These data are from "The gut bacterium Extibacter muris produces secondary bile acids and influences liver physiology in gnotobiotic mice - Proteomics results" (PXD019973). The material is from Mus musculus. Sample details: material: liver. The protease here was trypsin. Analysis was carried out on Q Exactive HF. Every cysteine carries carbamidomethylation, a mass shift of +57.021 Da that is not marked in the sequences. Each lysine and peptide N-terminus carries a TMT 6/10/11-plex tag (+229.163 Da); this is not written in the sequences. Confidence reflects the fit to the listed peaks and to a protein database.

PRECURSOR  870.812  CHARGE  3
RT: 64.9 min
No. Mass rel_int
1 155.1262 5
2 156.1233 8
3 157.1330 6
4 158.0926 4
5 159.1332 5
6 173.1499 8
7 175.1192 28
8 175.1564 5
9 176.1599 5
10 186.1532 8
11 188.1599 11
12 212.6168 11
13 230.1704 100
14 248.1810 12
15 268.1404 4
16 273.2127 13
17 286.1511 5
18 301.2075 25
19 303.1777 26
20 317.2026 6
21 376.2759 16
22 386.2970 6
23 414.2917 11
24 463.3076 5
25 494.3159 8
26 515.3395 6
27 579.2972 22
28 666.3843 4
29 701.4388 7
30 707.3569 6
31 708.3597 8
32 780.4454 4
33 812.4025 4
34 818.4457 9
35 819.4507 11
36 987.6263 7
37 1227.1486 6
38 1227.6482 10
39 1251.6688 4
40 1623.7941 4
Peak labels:
| m/z | ion |
|---|---|
| 175.1192 | y1 +R |
| 303.1777 | y2 +Q |
| 1251.6688 | y7 |
| 1623.7941 | y10 +ENE |
| 812.4025 | y10²⁺ |
| 301.2075 | b1 +A |
| 414.2917 | b2 +I |
| 515.3395 | b3 +T |
| 987.6263 | b5 +KD |
| 494.3159 | b5²⁺ |
| 158.0926 | y1-NH3 |
| 286.1511 | y2-NH3 |
| 273.2127 | a1 |
| 386.2970 | a2 |
| 230.1704 | cleaved tag |
Assignment: AITKDENEWKEFEQR
Confidence in the match: near certain
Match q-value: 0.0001; Protein's organism: Mus musculus; Neutral mass: 2609.414 Da; Order not shown by the fragments: K4-D5, E6-E8, W9-E13